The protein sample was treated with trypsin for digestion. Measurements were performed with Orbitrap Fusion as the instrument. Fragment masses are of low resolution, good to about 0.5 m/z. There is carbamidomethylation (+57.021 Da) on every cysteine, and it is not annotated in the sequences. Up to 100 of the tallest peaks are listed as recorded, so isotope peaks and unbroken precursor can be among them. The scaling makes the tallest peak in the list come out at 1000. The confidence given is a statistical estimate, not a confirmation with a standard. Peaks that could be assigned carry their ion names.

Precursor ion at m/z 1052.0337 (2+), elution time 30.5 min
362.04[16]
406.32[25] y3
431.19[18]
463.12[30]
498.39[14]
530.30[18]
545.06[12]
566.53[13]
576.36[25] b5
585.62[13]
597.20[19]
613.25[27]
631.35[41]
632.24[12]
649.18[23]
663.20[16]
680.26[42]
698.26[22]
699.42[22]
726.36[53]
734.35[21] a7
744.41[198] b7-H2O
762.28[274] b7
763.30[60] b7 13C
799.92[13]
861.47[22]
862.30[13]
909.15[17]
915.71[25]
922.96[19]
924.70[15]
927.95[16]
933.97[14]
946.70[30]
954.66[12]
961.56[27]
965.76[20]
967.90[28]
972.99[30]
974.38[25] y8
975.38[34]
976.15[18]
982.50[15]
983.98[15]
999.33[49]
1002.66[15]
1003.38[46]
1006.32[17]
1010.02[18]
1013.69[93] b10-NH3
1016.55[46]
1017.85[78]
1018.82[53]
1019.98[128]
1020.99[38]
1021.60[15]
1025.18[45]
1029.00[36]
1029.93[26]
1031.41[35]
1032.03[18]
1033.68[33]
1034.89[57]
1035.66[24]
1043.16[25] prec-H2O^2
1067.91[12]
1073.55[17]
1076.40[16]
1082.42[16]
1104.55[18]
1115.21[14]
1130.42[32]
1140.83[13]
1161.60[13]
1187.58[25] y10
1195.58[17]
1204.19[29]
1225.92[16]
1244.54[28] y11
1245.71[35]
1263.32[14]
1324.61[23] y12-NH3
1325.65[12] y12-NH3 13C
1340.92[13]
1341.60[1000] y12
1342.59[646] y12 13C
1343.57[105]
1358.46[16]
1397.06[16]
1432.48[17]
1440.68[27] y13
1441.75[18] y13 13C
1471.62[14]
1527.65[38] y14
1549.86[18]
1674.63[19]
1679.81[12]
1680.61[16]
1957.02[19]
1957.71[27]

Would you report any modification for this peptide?
Affirmative: oxidation on M5.

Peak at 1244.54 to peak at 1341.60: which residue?
Gap: 97.06 | Match: proline (P) | Residue mass: 97.05

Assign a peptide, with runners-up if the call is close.
ITDVM[Oxidation]SVPGNVNNNLLCVK
How sure: high
Not ruled out: none found